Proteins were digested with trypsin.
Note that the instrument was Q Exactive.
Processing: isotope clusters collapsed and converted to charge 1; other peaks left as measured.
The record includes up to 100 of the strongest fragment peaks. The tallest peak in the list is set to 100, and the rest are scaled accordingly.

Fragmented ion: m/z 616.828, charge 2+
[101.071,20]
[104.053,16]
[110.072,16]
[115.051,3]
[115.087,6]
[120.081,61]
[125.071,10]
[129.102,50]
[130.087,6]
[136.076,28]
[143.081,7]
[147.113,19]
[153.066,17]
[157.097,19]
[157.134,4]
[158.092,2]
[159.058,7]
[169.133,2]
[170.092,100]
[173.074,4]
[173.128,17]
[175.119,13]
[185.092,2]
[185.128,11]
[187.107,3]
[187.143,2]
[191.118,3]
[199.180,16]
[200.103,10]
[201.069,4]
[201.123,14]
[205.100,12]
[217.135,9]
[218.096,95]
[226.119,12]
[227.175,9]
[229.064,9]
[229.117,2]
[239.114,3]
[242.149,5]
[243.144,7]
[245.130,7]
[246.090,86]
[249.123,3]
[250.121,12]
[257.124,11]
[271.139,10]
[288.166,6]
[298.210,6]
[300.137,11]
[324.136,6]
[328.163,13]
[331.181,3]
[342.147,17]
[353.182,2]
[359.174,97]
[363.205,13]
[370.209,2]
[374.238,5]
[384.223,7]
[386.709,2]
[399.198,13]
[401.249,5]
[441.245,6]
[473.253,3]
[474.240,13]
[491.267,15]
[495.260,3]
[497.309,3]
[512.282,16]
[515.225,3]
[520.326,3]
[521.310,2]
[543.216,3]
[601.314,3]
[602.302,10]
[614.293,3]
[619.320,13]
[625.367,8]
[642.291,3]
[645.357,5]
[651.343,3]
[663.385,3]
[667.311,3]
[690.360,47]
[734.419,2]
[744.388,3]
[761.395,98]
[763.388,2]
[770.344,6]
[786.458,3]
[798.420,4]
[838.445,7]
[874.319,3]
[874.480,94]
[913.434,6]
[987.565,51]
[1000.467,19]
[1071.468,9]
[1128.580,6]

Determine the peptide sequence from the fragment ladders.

The uncharged mass of the precursor at m/z 616.828 (2+) is 1231.641 Da.

From the C-terminus, the y series, with water plus one proton (19.018) as its origin:
y1 147.113: +128.095 = K
y2 250.121: +103.008 = C
y3 363.205: +113.084 = L/I
y4 491.267: +128.062 = Q
y5 619.320: +128.053 = Q
y6 690.360: +71.040 = A
y7 761.395: +71.035 = A
y8 874.480: +113.085 = L/I
y9 987.565: +113.085 = L/I
What remains between the final y ion and the whole peptide (MH+)? 245.08 = a gap (could be M + N, in either order)

We read the b series from the N-terminus, starting from a proton (1.007):
b2 246.090: +245.083 = a gap (could be M + N, in either order)
b3 359.174: +113.084 = L/I

Reading, N- to C-terminus: <245.083>LLAAQQLCK (unresolved stretches are given as masses). L = Leu or Ile.

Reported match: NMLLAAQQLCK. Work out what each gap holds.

NM accounts for the 245.083 gap (calc. 245.083).
Its calculated mass is 1231.642 Da, and the precursor gives 1231.641.

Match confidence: confident
Interpreted peaks: imm Q = 101.07, imm M = 104.05, internal AA-CO = 115.09, y1-H2O = 129.10, y1-NH3 = 130.09, internal AA = 143.08, y1 = 147.11, internal LA-CO = 157.13, internal LA = 185.13, internal LL-CO = 199.18, internal AQ = 200.10, internal ML-CO = 217.14, a2 = 218.10, internal LL = 227.18, b2-NH3 = 229.06, internal QL = 242.15, internal ML = 245.13, b2 = 246.09, y2 = 250.12, internal QQ = 257.12, internal AAQ = 271.14, internal LLA = 298.21, internal AQQ = 328.16, a3 = 331.18, b3-NH3 = 342.15, b3 = 359.17, y3 = 363.21, internal QQL = 370.21, internal LAAQ = 384.22, internal AAQQ = 399.20, internal AQQL = 441.25, y4-H2O = 473.25, y4-NH3 = 474.24, y4 = 491.27, y5 = 619.32, y6 = 690.36, y7 = 761.40, y8 = 874.48, y9 = 987.57